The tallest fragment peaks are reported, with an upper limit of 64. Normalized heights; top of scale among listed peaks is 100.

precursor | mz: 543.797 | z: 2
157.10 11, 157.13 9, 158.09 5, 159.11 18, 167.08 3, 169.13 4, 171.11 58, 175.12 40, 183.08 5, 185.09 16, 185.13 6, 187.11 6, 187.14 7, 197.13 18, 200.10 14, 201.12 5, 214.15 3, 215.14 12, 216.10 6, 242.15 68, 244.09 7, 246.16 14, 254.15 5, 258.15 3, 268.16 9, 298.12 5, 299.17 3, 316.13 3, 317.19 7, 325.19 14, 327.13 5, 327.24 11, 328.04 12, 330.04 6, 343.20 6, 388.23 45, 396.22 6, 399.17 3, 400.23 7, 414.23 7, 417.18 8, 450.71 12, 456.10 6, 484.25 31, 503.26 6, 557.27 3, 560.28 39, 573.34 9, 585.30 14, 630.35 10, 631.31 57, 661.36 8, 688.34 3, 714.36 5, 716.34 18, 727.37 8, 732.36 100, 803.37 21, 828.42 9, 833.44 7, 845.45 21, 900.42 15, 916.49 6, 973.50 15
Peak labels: 175.12 y1, 246.16 y2, 317.19 y3, 388.23 y4, 503.26 y5, 560.28 y6, 631.31 y7, 732.36 y8, 845.45 y9, 916.49 y10, 973.50 y11, 171.11 b2, 242.15 b3, 158.09 y1-17, 714.36 y8-18, 828.42 y9-17, 214.15 a3, 157.13 int. AL-28, 185.13 int. AL, 187.14 int. LT-28, 197.13 int. LT-18, 215.14 int. LT, 244.09 int. AGD, 343.20 int. GALT
Possible sequences:
1. LGALTAGDAAAR (0.99)
Modified residues: none
Molecular formula: C45H79N15O16
Monoisotopic mass: 1085.5829 Da
Bonds covered: 11 of 11
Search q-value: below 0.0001
From protein: Glycosyl transferase, group 2 family protein (SPO0843, Q5LV59)
Location: 79-90
Organism: Ruegeria pomeroyi
Measured neutral mass: 1085.579 Da
Order not fixed by the main ion series: none

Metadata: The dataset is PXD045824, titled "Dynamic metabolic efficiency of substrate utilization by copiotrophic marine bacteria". Species listed for the study: Alteromonas macleodii and Ruegeria pomeroyi DSS-3. Peptides were generated by digestion with trypsin. Analysis was carried out on Orbitrap Fusion.